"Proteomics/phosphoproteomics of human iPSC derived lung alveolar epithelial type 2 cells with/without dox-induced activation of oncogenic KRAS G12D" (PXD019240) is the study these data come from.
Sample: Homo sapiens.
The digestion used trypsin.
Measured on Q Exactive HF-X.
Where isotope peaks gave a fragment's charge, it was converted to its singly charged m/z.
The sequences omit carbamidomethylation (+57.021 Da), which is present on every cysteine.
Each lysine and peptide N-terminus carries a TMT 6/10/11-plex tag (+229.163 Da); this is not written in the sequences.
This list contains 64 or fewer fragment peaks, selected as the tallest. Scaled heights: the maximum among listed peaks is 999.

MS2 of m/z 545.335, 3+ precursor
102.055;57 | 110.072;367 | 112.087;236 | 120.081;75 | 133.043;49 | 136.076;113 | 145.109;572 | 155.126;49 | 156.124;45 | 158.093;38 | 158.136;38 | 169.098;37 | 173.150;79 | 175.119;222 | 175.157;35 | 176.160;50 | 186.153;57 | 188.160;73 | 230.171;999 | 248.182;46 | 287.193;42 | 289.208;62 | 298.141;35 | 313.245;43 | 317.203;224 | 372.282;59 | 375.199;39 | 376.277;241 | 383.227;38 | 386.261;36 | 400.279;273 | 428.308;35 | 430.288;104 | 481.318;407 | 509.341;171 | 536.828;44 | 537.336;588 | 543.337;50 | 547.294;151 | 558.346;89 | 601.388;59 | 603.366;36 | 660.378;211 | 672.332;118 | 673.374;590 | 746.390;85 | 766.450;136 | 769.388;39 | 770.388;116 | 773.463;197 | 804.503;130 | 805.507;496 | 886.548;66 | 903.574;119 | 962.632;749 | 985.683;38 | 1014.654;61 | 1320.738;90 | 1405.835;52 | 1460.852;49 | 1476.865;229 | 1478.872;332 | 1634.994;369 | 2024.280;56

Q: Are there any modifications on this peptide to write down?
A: Negative.

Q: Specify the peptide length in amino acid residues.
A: A total of 8 residues.

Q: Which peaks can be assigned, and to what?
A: 230.171 = whole tag; 289.208 = a1; 317.203 = b1; 376.277 = y1; 430.288 = b2; 481.318 = y4^2; 558.346 = b3; 673.374 = b4

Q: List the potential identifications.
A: SLQDPMKK
Estimated confidence: 0.98